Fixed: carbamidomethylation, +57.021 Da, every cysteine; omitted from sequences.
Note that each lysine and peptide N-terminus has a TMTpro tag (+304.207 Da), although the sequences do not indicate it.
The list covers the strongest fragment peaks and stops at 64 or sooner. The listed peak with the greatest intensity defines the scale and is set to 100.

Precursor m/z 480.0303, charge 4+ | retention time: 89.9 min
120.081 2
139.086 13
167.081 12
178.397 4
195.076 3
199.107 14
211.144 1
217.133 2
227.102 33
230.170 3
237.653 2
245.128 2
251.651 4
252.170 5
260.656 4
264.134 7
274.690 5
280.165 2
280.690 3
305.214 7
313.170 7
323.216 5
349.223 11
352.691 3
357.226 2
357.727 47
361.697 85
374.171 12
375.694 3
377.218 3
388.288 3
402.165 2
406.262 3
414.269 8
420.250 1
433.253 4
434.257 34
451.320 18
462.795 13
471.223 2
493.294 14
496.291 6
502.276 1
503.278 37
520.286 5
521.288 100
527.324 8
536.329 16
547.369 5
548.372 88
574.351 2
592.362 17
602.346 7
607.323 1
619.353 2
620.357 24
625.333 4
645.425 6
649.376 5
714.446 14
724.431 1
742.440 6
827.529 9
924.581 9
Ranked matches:
* ESVPEFPLS(-18.01)PPK | 90%
PTMs: dehydration on S9 | Intensity explained: 77% | Bonds covered: 10 of 11 | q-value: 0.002 | From protein: Stathmin (STMN1, P16949) | Location: 30-41 | Protein's organism: Homo sapiens | Neutral mass: 1916.092 Da | Order not shown by the fragments: P4-E5
Ions assigned:
120.081 2 F immonium
139.086 13 S(-18.01)P-CO internal
167.081 12 S(-18.01)P internal
178.397 4 ?
195.076 3 ?
199.107 14 PE-CO internal
211.144 1 PL internal
217.133 2 FP-CO internal
227.102 33 PE internal
230.170 3 ?
237.653 2 ?
245.128 2 FP internal
251.651 4 ?
252.170 5 ?
260.656 4 ?
264.134 7 S(-18.01)PP internal
274.690 5 y2++
280.165 2 PLS(-18.01) internal
280.690 3 ?
305.214 7 whole tag
313.170 7 ?
323.216 5 y3++
349.223 11 ?
352.691 3 ?
357.226 2 ?
357.727 47 y4++
361.697 85 ?
374.171 12 PEF internal
375.694 3 ?
377.218 3 PLS(-18.01)P internal
388.288 3 ?
402.165 2 ?
406.262 3 a1
414.269 8 y5++
420.250 1 ?
433.253 4 ?
434.257 34 b1
451.320 18 y1
462.795 13 y6++
471.223 2 PEFP internal
493.294 14 a2
496.291 6 ?
502.276 1 ?
503.278 37 b2-H2O
520.286 5 ?
521.288 100 b2
527.324 8 y7-H2O++
536.329 16 y7++
547.369 5 ?
548.372 88 y2
574.351 2 ?
592.362 17 a3
602.346 7 b3-H2O
607.323 1 ?
619.353 2 ?
620.357 24 b3
625.333 4 ?
645.425 6 y3
649.376 5 y9++
714.446 14 y4
724.431 1 ?
742.440 6 ?
827.529 9 y5
924.581 9 y6

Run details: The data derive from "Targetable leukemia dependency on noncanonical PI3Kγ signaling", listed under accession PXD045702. Species: Homo sapiens. Recorded for this sample: extract: phosphopeptide enrichment (Fe-NTA). The peptides result from digestion with trypsin. The instrument was Orbitrap Fusion Lumos, and the fragmentation method was HCD.